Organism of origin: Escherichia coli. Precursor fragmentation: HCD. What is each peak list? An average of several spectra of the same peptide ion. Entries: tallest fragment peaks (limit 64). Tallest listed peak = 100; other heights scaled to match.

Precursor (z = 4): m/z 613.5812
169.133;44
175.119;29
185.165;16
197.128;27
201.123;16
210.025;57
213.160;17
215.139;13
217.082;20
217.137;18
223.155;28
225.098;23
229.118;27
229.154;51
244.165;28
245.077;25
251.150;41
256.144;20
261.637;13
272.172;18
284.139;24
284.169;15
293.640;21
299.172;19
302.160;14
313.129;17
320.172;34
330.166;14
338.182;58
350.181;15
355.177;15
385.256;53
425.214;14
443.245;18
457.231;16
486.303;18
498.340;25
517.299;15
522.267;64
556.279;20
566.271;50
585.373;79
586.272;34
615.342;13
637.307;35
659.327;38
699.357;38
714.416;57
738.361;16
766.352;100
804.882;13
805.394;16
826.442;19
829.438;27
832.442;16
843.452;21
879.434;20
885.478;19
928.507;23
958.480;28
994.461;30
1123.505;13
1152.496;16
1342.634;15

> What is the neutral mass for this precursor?
2450.296 Da, where the mass equals 4 times (m/z − 1.00728).

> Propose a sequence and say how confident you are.
RYHELPVSELWLVDVEGGKPK
Posterior probability: 99%
Other contenders: none found

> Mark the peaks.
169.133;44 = ?
175.119;29 = ?
185.165;16 = ?
197.128;27 = ?
201.123;16 = ?
210.025;57 = ?
213.160;17 = ?
215.139;13 = ?
217.082;20 = ?
217.137;18 = ?
223.155;28 = ?
225.098;23 = ?
229.118;27 = b(3)++
229.154;51 = ?
244.165;28 = y(2)
245.077;25 = ?
251.150;41 = ?
256.144;20 = ?
261.637;13 = ?
272.172;18 = ?
284.139;24 = ?
284.169;15 = ?
293.640;21 = b(4)++
299.172;19 = ?
302.160;14 = b(2)-H2O
313.129;17 = ?
320.172;34 = b(2)
330.166;14 = internal-SEL
338.182;58 = ?
350.181;15 = b(5)++
355.177;15 = ?
385.256;53 = ?
425.214;14 = ?
443.245;18 = ?
457.231;16 = b(3)
486.303;18 = y(5)
498.340;25 = ?
517.299;15 = ?
522.267;64 = ?
556.279;20 = b(9)++
566.271;50 = ?
585.373;79 = ?
586.272;34 = b(4)
615.342;13 = y(6)
637.307;35 = ?
659.327;38 = ?
699.357;38 = b(5)
714.416;57 = y(7)
738.361;16 = ?
766.352;100 = ?
804.882;13 = ?
805.394;16 = ?
826.442;19 = ?
829.438;27 = y(8)
832.442;16 = ?
843.452;21 = ?
879.434;20 = ?
885.478;19 = ?
928.507;23 = y(9)
958.480;28 = ?
994.461;30 = ?
1123.505;13 = ?
1152.496;16 = ?
1342.634;15 = ?

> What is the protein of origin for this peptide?
6-phospho-beta-glucosidase (chbF, P17411), residues 27 to 47.